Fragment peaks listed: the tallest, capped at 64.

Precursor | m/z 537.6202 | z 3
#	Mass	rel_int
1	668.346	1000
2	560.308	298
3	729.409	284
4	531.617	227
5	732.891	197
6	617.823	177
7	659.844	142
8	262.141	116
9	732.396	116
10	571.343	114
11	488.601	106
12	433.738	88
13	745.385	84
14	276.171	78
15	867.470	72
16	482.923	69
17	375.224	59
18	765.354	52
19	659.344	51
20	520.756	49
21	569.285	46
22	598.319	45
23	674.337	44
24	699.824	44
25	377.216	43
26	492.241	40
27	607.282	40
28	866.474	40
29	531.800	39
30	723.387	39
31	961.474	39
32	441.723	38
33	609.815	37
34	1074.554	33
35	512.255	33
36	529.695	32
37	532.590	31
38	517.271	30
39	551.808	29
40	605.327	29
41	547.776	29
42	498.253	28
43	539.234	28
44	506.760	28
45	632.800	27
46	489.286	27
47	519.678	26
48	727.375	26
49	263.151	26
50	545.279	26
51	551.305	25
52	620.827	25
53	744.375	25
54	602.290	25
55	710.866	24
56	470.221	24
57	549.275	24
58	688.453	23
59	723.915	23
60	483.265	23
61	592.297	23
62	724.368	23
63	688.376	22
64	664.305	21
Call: FKTDGPVHGTPVIDK 0.99
Molecular formula: C73H115N19O22; Mass error: -4.7 ppm; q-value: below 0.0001; Precursor neutral mass: 1609.839 Da; Residues whose order the peaks leave open: G9-T10
Annotation: 668.35 is y13^2 | 560.31 is y11^2 | 729.41 is y7 | 531.62 is parent-H2O^3 | 732.89 is b14^2 | 617.82 is y12^2 | 659.84 is y13-NH3^2 | 262.14 is y2 | 732.40 is y14^2 | 571.34 is y5 | 488.60 is y14^3 | 433.74 is y8^2 | 745.39 is b7 | 276.17 is b2 | 375.22 is y3 | 659.34 is y13-H2O^2 | 520.76 is b10^2 | 569.29 is b11^2 | 377.22 is b3 | 492.24 is b4 | 866.47 is y8 | 531.80 is y10^2 | 723.39 is y14-H2O^2 | 441.72 is b8^2 | 609.82 is b12-H2O^2 | 512.26 is b10-NH3^2 | 551.81 is y11-NH3^2 | 727.38 is b7-H2O | 551.31 is y11-H2O^2 | 549.28 is b5 | 483.27 is y9^2 | 724.37 is b14-NH3^2

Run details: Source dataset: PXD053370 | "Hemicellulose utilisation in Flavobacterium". The biological material was derived from Flavobacterium sp. F52. Sample details: strain: DSM2064 (UW101); material: whole cells; medium: minimal A medium with xyloglucan. Proteolysis: trypsin. These spectra were measured on Orbitrap Fusion.